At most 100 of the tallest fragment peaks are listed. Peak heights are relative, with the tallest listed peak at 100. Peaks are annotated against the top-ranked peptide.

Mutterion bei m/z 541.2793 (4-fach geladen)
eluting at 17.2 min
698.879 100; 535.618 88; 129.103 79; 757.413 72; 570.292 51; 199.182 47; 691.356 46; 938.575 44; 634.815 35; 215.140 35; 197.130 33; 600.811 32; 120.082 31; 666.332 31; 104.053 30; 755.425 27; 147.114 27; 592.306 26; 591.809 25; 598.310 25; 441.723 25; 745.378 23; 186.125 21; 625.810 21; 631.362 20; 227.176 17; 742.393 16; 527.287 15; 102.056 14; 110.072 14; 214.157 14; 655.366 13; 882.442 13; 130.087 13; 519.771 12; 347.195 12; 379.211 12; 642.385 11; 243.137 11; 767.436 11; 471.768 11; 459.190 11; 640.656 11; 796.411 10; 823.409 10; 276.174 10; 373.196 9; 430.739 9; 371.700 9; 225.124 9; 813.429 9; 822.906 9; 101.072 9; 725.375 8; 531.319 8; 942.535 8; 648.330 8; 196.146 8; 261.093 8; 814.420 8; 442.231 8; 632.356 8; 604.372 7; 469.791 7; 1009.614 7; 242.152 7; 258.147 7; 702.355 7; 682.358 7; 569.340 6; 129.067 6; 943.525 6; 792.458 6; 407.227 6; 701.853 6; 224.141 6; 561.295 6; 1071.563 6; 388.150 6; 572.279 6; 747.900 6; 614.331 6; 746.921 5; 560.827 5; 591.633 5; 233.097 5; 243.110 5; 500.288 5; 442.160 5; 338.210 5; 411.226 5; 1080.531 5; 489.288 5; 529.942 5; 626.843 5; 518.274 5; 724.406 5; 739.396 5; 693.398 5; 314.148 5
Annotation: 147.114 = y1 +K | 347.195 = y3 +AE | 531.319 = y5 +AI | 757.413 = y7 +PE | 379.211 = y7++ | 942.535 = y9 +GK | 471.768 = y9++ | 1071.563 = y10 +E | 600.811 = y11++ +E | 666.332 = y12++ +M | 701.853 = y13++ +A | 822.906 = y15++ +NQ | 591.633 = y16+++ +K | 640.656 = y17+++ +F | 243.137 = b2 +EI | 129.103 = y1-H2O | 130.087 = y1-NH3 | 258.147 = y2-H2O | 739.396 = y7-H2O | 527.287 = y10-H2O++ | 591.809 = y11-H2O++ | 592.306 = y11-NH3++ | 225.124 = b2-H2O | 500.288 = b4-H2O | 614.331 = b5-H2O | 742.393 = b6-H2O | 371.700 = b6-H2O++ | 813.429 = b7-H2O | 814.420 = b7-NH3 | 407.227 = b7-H2O++ | 102.056 = a1 | 215.140 = a2 | 314.148 = int NQA | 411.226 = int PEAI | 518.274 = int FKNQ | 101.072 = imm Q | 104.053 = imm M | 120.082 = imm F | 702.355 = y13++ isotope | 823.409 = y15++ isotope
Proposed sequence: EIFKNQAMEEGKPEAIAEK [near certain]
Chemical formula: C94H152N24O32S | Calculated mass: 2161.0725 Da | Order not fixed by the main ion series: E1-I2, N5-Q6, G11-K12, P13-E14, A15-I16, A17-E18

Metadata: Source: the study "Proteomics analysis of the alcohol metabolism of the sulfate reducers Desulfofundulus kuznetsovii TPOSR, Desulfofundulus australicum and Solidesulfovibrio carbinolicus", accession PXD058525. Recorded for this sample: material: cells; genotype: wild type; treatment: electron donor: ethanol; dose: 20 mM; medium: sulfate basal medium with cobalt and vitamin B12; time: mid-exponential phase. The peptides result from digestion with trypsin. Mass spectrometer Orbitrap Exploris 480, fragmentation HCD.